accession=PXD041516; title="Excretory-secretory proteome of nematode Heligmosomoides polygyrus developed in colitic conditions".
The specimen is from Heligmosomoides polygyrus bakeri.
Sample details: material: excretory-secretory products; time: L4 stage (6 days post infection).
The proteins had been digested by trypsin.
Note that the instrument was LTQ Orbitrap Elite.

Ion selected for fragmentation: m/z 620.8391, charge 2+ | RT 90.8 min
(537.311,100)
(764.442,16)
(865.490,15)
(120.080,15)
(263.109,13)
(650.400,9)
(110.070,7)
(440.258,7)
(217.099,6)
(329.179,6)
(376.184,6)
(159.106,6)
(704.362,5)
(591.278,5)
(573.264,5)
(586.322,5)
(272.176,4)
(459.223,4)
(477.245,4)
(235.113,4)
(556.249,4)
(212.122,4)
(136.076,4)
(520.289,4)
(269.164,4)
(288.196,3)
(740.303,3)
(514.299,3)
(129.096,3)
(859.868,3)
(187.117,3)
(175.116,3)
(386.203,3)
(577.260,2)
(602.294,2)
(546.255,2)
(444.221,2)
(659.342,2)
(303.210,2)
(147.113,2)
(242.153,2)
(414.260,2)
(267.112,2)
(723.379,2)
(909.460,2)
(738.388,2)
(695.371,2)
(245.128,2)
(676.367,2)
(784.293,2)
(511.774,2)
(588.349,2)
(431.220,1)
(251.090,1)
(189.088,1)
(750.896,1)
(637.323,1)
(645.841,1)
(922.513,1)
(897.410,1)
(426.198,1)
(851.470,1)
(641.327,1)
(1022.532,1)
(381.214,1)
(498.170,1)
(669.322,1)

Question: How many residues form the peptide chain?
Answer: A total of 11 residues.

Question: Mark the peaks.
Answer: immonium F at 120.080, y(1)+ at 175.116, y(5)++ at 269.164, y(2)+ at 272.176, b(3)+ at 376.184, y(4)+ at 440.258, b(4)-H2O+ at 459.223, y(5)-NH3+ at 520.289, y(5)+ at 537.311, b(5)-H2O+ at 573.264, b(5)+ at 591.278, y(6)+ at 650.400, a(6)+ at 676.367, b(6)+ at 704.362, y(7)+ at 764.442, y(8)+ at 865.490

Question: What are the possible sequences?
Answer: {"FDLTNIPPAPR": "99%"}

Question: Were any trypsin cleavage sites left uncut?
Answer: There are none.

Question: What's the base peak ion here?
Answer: The peak at m/z 537.311 comes from y(5)+, that is, the last 5 residues (PPAPR), charge 1+.